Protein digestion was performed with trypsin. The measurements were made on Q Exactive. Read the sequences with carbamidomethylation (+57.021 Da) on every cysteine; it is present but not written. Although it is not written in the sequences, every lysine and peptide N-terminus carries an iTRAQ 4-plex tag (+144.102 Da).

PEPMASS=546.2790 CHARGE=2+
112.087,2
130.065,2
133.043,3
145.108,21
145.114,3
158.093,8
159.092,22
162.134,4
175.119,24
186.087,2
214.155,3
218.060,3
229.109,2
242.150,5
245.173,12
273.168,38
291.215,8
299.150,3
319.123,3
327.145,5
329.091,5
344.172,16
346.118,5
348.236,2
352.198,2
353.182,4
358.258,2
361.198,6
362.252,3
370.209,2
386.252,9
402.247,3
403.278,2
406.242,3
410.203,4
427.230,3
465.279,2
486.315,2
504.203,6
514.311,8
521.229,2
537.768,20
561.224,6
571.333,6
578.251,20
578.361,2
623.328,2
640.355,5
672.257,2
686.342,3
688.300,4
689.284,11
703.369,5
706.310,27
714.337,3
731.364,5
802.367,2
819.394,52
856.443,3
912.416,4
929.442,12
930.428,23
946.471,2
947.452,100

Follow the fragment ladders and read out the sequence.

Precursor neutral mass is 1090.543 Da (m/z 546.2790, charge state 2+).

From a start of water plus a proton (19.018), the y ions read from the C-terminal end:
y1 175.119: +156.101 = R
y2 361.198: +186.079 = W
y3 521.229: +160.031 = C(+57.02)
y4 578.251: +57.022 = G
y5 706.310: +128.059 = Q
y6 819.394: +113.084 = L/I
From: last y ion; to: whole peptide (MH+); difference: 272.16 = Q with the terminal +144.10

The b ions, taken from the N-terminus, build up from a proton (1.007):
b1 273.168: +272.161 = Q with the terminal +144.10
b2 386.252: +113.084 = L/I
b3 514.311: +128.059 = Q
b4 571.333: +57.022 = G
b5 731.364: +160.031 = C(+57.02)
End of the b ladder to MH+ - H2O: 342.18 = perhaps R + W (order unknown)

The peptide in the match is QIQGCWR, at 1090.546 Da by calculation. The ladders do not distinguish L from I.

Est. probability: 98%
Peak labels: y6 = 819.394 | b1 = 273.168 | y5 = 706.310 | y1 = 175.119 | W immonium = 159.092 | tag ion = 145.108 | precursor-NH3++ = 537.768 | y4 = 578.251 | y2-NH3 = 344.172 | a1 = 245.173 | y5-NH3 = 689.284 | b2 = 386.252 | y1-NH3 = 158.093 | b3 = 514.311 | y2 = 361.198 | y4-NH3 = 561.224 | y3-NH3 = 504.203 | b4 = 571.333 | b5 = 731.364 | internal QGC = 346.118 | a5 = 703.369 | internal IQ = 242.150 | y6++ = 410.203 | C(cam) immonium = 133.043 | b5-NH3 = 714.337 | internal IQ-CO = 214.155 | internal GC = 218.060 | y3 = 521.229 | y6-NH3 = 802.367 | R-NH3 immonium = 112.087 | a2 = 358.258 | a3 = 486.315 | internal QG = 186.087